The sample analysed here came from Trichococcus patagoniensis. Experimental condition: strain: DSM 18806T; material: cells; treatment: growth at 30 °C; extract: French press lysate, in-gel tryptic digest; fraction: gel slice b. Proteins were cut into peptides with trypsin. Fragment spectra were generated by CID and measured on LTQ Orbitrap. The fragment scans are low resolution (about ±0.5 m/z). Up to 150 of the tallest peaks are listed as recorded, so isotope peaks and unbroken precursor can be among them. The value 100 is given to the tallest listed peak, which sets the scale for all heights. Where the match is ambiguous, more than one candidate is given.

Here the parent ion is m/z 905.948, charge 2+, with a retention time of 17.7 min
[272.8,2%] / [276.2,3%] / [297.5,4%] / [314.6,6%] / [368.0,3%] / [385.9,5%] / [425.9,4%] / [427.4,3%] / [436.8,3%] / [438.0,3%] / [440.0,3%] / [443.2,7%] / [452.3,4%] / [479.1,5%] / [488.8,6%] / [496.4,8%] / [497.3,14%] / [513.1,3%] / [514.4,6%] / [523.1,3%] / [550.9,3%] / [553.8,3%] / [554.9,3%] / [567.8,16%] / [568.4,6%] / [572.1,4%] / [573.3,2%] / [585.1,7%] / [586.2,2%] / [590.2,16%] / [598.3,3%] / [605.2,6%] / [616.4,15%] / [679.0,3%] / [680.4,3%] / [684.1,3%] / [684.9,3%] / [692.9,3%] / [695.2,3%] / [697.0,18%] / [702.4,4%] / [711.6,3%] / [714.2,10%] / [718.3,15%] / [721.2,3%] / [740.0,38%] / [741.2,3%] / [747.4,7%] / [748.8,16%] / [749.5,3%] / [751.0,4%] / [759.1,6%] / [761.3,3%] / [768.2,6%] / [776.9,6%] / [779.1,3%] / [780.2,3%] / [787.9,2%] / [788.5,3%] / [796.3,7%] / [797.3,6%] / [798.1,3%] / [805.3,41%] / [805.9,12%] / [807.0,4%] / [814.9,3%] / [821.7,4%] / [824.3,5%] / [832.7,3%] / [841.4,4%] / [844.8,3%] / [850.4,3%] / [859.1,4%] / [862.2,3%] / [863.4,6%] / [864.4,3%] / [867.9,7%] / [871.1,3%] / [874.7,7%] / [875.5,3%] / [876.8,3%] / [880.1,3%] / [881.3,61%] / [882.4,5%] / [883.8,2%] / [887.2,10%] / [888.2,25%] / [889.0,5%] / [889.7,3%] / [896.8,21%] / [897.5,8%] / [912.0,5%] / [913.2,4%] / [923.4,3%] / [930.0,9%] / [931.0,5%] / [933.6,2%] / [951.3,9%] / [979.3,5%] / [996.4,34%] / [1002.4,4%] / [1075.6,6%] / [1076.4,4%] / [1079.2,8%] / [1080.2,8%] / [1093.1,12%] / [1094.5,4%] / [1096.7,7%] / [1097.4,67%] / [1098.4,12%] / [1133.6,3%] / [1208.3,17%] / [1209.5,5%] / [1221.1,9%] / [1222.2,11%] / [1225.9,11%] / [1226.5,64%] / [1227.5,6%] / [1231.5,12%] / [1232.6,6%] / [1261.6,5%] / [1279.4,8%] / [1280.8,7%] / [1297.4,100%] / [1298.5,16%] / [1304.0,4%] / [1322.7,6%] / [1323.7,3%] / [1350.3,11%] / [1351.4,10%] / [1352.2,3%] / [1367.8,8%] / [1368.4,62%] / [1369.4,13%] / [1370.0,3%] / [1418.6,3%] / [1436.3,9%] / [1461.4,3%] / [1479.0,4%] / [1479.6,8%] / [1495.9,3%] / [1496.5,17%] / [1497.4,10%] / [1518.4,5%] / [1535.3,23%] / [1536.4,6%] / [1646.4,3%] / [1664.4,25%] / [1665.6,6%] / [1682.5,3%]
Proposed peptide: SNIQAAETDYKTNVEK
Posterior probability: 0.99
PTMs: none; Cleavages seen: 12 of 15; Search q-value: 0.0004; Protein: Glutamate synthase (NADH) small subunit (C8U37_10540, A0A2T5IMU9); Location: 439-454; Stretches of unproven order: S1-N2, T12-N13, V14-E15
Identified fragments: 443.2 b4+, 585.1 b6+, 586.2 b6+ isotope, 590.2 y5+, 697.0 b7-NH3+, 714.2 b7+, 718.3 y6+, 740.0 y13-H2O++, 748.8 y13++, 805.3 y14++, 881.3 y7+, 882.4 y7+ isotope, 896.8 p-H2O++, 930.0 b9+, 931.0 b9+ isotope, 979.3 y8-NH3+, 996.4 y8+, 1080.2 y9-NH3+, 1093.1 b10+, 1097.4 y9+, 1098.4 y9+ isotope, 1208.3 y10-H2O+, 1226.5 y10+, 1227.5 y10+ isotope, 1297.4 y11+, 1298.5 y11+ isotope, 1350.3 y12-H2O+, 1351.4 y12-H2O+ isotope, 1368.4 y12+, 1369.4 y12+ isotope, 1418.6 b13-H2O+, 1436.3 b13+, 1479.6 y13-NH3+, 1496.5 y13+, 1497.4 y13+ isotope, 1664.4 b15+, 1665.6 b15+ isotope